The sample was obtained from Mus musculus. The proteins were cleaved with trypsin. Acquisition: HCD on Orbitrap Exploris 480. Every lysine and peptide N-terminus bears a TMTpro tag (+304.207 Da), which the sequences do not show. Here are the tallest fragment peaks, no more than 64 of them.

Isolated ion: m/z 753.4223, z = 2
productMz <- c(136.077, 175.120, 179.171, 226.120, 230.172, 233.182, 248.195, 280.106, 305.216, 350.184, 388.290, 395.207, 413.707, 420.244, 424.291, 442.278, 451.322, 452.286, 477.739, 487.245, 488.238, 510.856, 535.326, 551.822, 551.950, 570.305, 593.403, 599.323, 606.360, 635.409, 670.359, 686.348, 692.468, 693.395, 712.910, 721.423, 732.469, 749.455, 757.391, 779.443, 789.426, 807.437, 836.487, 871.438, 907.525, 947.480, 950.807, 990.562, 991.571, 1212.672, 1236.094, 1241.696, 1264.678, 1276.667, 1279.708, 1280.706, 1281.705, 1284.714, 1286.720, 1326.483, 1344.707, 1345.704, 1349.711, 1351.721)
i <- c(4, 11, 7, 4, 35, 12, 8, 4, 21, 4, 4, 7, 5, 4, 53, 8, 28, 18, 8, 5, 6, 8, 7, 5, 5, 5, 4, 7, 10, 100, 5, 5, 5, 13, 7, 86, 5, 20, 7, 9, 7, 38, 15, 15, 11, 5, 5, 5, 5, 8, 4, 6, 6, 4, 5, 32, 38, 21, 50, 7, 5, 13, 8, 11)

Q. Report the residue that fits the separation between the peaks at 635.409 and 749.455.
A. Difference 114.046, in line with asparagine (N) (residue mass 114.043).

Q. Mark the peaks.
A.
ion	m/z
y(1)	451.322
y(3)	635.409
y(4)	749.455
y(5)	836.487
y(6)	907.525
b(1)	452.286
b(2)	599.323
b(3)	670.359
b(4)	757.391
b(5)	871.438
y(7)-CH4SO	990.562
b(2)-CH4SO	535.326
b(3)-CH4SO	606.360
b(4)-CH4SO	693.395
b(5)-CH4SO	807.437
a(1)	424.291
parent-CH4SO²⁺	721.423
tag ion	305.216
y(7)-CH4SO 13C	991.571

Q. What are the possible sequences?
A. FM[Oxidation]ASNPSK [0.98]

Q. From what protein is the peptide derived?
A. Sodium channel protein type 3 subunit alpha (Scn3a, A2ASI5), residues 1830 to 1837; the same sequence is also encoded elsewhere (other genes: 2).

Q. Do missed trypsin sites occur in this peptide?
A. Missed sites: 0.